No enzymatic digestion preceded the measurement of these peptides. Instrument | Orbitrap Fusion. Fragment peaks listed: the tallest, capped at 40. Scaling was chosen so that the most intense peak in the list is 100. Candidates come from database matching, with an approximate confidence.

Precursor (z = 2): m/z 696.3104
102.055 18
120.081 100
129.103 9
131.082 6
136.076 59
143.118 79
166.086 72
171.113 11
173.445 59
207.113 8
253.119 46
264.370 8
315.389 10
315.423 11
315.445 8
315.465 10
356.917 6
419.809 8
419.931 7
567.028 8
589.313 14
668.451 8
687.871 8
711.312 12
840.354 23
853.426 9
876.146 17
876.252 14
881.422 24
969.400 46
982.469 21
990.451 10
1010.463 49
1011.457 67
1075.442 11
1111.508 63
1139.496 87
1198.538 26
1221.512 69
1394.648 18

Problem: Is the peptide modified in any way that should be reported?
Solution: No.

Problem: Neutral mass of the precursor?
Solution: The expression (m/z − 1.00728) × 2 evaluates to 1390.606 Da.

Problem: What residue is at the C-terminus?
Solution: Phenylalanine (F)

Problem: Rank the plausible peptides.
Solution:
  AVFDRYEEESF (confidence 99%)

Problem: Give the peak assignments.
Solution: 166.086 = y1, 253.119 = y2, 1221.512 = y9, 171.113 = b2, 589.313 = b5, 881.422 = b7, 1010.463 = b8, 1139.496 = b9, 143.118 = a2, 853.426 = a7, 982.469 = a8, 1111.508 = a9, 102.055 = imm E, 120.081 = imm F, 136.076 = imm Y